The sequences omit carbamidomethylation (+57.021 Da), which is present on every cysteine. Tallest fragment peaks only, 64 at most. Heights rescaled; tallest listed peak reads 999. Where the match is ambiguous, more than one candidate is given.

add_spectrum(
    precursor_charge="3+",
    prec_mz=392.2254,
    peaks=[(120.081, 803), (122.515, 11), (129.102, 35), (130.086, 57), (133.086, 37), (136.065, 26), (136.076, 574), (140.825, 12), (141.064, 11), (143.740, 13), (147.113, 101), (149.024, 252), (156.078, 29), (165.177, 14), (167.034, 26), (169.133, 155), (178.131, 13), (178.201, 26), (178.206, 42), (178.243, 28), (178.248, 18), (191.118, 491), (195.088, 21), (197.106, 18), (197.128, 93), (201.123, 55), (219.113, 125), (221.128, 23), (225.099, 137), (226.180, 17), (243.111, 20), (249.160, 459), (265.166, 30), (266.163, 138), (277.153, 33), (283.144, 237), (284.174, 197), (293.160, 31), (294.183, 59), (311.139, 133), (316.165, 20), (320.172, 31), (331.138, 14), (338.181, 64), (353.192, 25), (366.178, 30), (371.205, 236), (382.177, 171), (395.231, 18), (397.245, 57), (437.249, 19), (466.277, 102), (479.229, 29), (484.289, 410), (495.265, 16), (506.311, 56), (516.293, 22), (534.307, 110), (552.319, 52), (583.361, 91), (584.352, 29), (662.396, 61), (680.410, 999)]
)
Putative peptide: AFYIPVLSHK [0.99]
Elemental formula: C58H87N13O13
Error: -0.2 ppm
Bonds covered: 9 of 9
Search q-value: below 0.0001
Taxon: Trichoplusia ni
Precursor neutral mass: 1173.654 Da
Ion assignments: 147.113 -> y1 | 284.174 -> y2 | 371.205 -> y3 | 484.289 -> y4 | 583.361 -> y5 | 680.410 -> y6 | 397.245 -> y7++ | 552.319 -> y9++ | 219.113 -> b2 | 382.177 -> b3 | 495.265 -> b4 | 129.102 -> y1-H2O | 130.086 -> y1-NH3 | 266.163 -> y2-H2O | 353.192 -> y3-H2O | 466.277 -> y4-H2O | 662.396 -> y6-H2O | 191.118 -> a2 | 169.133 -> PV-CO internal | 197.106 -> SH-CO internal | 197.128 -> PV internal | 201.123 -> LS internal | 225.099 -> SH internal | 249.160 -> YI-CO internal | 277.153 -> YI internal | 283.144 -> FY-CO internal | 311.139 -> FY internal | 320.172 -> LSH-H2O internal | 338.181 -> LSH internal | 437.249 -> VLSH internal | 534.307 -> PVLSH internal | 120.081 -> immonium F | 136.076 -> immonium Y

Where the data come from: The study covers Spodoptera frugiperda and Trichoplusia ni. The sample: strain: High Five; material: cells; extract: tryptic peptides, high pH reversed-phase prefractionated; method: MaxQuant Andromeda peak list, HCD FTMS. Peptides were generated by digestion with trypsin. Fragment m/z values are singly charged equivalents where a charge could be assigned, and as recorded otherwise.